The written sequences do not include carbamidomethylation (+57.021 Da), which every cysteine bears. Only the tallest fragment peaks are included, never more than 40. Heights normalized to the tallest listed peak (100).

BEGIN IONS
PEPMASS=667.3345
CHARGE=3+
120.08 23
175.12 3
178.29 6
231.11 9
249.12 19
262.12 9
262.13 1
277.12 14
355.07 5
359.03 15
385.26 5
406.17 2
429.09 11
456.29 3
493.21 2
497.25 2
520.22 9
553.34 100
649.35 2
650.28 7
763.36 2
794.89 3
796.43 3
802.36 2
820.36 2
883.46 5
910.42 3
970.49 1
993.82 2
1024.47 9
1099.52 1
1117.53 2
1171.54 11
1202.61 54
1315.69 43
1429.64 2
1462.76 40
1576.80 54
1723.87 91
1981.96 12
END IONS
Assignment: no confident match
Precursor neutral mass: 1998.982 Da

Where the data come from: The sample was prepared from Mus musculus. The study identifies proteins interacting with the coinhibitory receptor PD-1 in primary mouse CD4+ effector T cells by affinity purification of endogenously Twin-Strep-tagged PD-1 followed by mass spectrometry. Cells from PD-1-OST knock-in mice and from wild-type control mice were left unstimulated or treated with pervanadate for 2, 5 or 15 min, in three independent biological replicates. Recorded for this sample: material: CD4+ effector T cells; extract: Strep-Tactin affinity purification of PD-1 complexes. Peptides were generated by digestion with trypsin. Acquisition instrument: Orbitrap Fusion Lumos. Where isotope peaks gave a fragment's charge, it was converted to its singly charged m/z.